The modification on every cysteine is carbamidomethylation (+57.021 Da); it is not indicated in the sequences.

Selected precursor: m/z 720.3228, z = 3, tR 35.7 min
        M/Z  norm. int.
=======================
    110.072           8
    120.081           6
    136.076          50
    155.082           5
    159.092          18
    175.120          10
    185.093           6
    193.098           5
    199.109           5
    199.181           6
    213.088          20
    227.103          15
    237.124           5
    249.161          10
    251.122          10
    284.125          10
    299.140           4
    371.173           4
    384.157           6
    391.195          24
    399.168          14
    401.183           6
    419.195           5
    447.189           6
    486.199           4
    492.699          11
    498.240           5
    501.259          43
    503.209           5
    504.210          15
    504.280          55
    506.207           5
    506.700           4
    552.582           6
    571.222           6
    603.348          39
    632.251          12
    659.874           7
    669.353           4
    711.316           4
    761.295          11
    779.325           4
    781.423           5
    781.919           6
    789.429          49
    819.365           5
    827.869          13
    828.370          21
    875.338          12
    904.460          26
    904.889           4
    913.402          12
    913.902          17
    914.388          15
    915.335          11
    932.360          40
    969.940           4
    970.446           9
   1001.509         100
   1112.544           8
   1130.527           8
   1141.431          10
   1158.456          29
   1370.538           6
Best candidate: MFSHEENGPEPDWVLSER 99%
Formula: C94H135N25O32S
Monoisotopic mass: 2157.9426 Da
Precursor mass error: +1.9 ppm
Cleavages seen: 12 of 17
Order taken from the database: M1-H4, P9-E10, S16-E17
Identified fragments: 110.07 -> immonium H | 120.08 -> immonium F | 155.08 -> internal-GP | 159.09 -> immonium W | 175.12 -> y1 | 185.09 -> internal-PD-CO | 199.11 -> internal-PE-CO | 213.09 -> internal-PD | 227.10 -> internal-PE | 251.12 -> a2 | 284.13 -> internal-GPE | 391.20 -> y3 | 399.17 -> internal-PDW | 401.18 -> internal-DWV | 498.24 -> internal-PDWV | 501.26 -> y8^2 | 503.21 -> b4 | 504.28 -> y4 | 506.21 -> b9-H2O^2 | 506.70 -> b9-NH3^2 | 571.22 -> b10-NH3^2 | 603.35 -> y5 | 632.25 -> b5 | 761.30 -> b6 | 789.43 -> y6 | 875.34 -> b7 | 904.46 -> y7 | 915.34 -> b8-NH3 | 932.36 -> b8 | 1001.51 -> y8 | 1112.54 -> y9-H2O | 1141.43 -> b10-NH3 | 1158.46 -> b10 | 1370.54 -> b12

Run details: Sample from Homo sapiens. The technique used to fragment the peptides was HCD.